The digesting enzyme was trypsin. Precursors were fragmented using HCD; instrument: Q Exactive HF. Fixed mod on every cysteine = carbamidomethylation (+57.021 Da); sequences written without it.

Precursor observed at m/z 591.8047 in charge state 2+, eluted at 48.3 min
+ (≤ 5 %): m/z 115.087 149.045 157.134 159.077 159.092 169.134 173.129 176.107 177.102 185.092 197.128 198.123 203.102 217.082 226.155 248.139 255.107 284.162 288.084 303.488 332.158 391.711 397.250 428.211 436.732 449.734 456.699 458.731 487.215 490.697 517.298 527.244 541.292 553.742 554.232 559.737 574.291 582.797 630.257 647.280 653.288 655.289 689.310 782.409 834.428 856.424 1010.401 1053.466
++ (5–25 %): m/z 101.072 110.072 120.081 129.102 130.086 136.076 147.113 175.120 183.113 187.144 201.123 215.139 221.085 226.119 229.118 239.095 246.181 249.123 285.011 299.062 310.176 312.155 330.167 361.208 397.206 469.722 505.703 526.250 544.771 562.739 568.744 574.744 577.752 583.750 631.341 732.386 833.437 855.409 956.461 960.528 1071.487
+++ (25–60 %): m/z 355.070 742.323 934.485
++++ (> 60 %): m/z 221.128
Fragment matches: y(1) 147.113, y(2) 246.181, y(3) 361.208, y(5) 517.298, y(6) 631.341, y(7) 732.386, y(8) 833.437, y(9) 934.485, b(2) 249.123, y(1)-H2O 129.102, y(1)-NH3 130.086, b(3)-H2O 332.158, a(2) 221.128, precursor-H2O^2 582.797, F immonium 120.081
Best hit: TFTTTNGVDVK
Chance of being right: 99%
Modified residues: none
Elemental formula: C51H83N13O19
Explained intensity: 36%
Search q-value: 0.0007
Precursor neutral mass: 1181.595 Da
Residues the ladder does not order: T1-F2, G7-V8